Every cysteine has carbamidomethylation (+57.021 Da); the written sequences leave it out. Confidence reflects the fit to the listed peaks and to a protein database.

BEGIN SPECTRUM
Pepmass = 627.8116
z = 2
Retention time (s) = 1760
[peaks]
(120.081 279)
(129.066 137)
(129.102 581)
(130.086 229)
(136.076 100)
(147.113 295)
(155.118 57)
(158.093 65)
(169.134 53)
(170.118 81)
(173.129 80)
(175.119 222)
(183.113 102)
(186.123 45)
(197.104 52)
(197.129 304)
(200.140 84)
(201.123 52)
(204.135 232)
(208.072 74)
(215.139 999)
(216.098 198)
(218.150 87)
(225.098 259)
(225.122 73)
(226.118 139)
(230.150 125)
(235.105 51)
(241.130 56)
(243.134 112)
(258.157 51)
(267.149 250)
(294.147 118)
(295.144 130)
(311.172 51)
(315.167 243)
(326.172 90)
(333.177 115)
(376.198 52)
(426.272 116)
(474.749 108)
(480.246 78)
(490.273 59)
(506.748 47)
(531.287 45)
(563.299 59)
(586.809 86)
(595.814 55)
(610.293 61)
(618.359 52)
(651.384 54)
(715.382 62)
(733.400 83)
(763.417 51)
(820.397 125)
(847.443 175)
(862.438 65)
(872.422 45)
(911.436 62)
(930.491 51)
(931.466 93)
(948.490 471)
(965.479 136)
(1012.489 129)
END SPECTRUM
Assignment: EITNFREM[+15.9949]AK
Certainty: 99%
Modified residues: oxidation on M8
Precursor error: +1.0 ppm
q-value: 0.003
Ions assigned:
147.113: y(1)
218.150: y(2)
911.436: y(7)
1012.489: y(8)
506.748: y(8) 2+
243.134: b(2)
129.102: y(1)-H2O
130.086: y(1)-NH3
200.140: y(2)-H2O
201.123: y(2)-NH3
733.400: y(6)-CH4SO
847.443: y(7)-CH4SO
948.490: y(8)-CH4SO
474.749: y(8)-CH4SO 2+
225.122: b(2)-H2O
326.172: b(3)-H2O
872.422: b(7)-H2O
215.139: a(2)
595.814: prec-CH4SO 2+
120.081: imm F

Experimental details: The sample material stems from Treponema denticola ATCC 35405. Experimental condition: strain: ATCC 35405. The digesting enzyme was trypsin. Measured on Q Exactive (HCD).